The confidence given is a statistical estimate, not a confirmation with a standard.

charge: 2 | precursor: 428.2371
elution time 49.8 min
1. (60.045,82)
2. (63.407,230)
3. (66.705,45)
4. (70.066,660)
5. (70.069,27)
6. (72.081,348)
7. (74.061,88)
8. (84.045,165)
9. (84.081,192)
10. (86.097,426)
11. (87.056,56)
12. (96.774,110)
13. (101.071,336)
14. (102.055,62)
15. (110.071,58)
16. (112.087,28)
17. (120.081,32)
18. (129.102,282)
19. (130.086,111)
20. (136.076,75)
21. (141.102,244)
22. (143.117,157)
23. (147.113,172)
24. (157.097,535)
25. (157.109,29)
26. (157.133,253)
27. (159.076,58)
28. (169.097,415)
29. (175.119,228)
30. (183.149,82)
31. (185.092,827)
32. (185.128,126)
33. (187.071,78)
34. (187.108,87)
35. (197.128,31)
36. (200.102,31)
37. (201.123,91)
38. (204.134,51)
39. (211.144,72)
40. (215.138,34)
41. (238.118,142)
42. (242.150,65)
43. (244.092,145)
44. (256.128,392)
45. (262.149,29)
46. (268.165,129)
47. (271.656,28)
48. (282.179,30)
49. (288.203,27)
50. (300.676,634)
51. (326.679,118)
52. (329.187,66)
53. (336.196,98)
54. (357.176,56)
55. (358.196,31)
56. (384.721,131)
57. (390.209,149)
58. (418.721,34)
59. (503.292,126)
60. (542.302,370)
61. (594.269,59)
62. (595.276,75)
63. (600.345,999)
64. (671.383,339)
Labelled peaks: y(1) at 175.119 | y(2) at 262.149 | y(3) at 390.209 | y(4) at 503.292 | y(5) at 600.345 | y(5)²⁺ at 300.676 | y(6) at 671.383 | y(6)²⁺ at 336.196 | y(7)²⁺ at 384.721 | b(2) at 185.092 | b(3) at 256.128 | y(1)-H2O at 157.109 | b(3)-H2O at 238.118 | a(1) at 60.045 | a(2) at 157.097 | PA-CO internal at 141.102 | PA internal at 169.097 | PI-CO internal at 183.149 | PI internal at 211.144 | IQ internal at 242.150 | API internal at 282.179 | immonium P at 70.066 | immonium Q-NH3 at 84.045 | immonium L/I at 86.097 | immonium Q at 101.071 | immonium R-NH3 at 112.087
Peptide call: SPAPIQSR (confidence 0.99)
Modified residues: none
Chemical formula: C36H62N12O12
Calculated mass: 854.4610 Da
Precursor error: -1.6 ppm
Explained intensity: 64%
Cleavages seen: 7 of 7
Measured neutral mass: 854.460 Da

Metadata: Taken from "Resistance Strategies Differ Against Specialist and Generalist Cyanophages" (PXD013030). Experimental condition: organism: Synechococcus; treatment: cyanophage infection. enzyme=trypsin. Fragmentation by HCD; spectra measured on Q Exactive.